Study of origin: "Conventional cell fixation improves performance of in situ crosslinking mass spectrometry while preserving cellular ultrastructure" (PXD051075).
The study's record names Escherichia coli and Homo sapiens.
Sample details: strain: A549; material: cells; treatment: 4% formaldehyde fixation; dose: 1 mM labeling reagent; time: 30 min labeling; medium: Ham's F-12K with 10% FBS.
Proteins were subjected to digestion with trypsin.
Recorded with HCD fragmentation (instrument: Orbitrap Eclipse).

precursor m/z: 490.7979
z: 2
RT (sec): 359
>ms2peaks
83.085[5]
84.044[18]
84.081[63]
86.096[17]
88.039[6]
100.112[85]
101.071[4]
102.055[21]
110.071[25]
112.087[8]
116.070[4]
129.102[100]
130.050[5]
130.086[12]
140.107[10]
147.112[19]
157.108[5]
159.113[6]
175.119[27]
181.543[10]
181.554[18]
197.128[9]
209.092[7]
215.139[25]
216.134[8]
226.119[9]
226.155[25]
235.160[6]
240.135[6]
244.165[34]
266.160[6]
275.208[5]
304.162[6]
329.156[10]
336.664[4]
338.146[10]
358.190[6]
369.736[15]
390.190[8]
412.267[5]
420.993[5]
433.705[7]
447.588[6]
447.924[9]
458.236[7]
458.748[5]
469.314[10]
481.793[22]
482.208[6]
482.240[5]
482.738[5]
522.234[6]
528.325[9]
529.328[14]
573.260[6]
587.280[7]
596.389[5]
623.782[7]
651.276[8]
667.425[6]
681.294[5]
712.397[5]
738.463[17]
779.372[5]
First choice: EIAAK(prop)HKK
ID confidence: 0.75
Other contenders: none close
Precursor neutral mass: 979.581 Da
Ions assigned: 84.044 -> immonium E-18, 84.081 -> immonium K-17, 86.096 -> immonium L/I, 102.055 -> a1, 110.071 -> immonium H, 129.102 -> y1-18, 130.086 -> y1-17, 147.112 -> y1, 215.139 -> a2, 275.208 -> y2, 369.736 -> y6(2+), 412.267 -> y3, 481.793 -> p-18(2+), 596.389 -> y4, 667.425 -> y5, 738.463 -> y6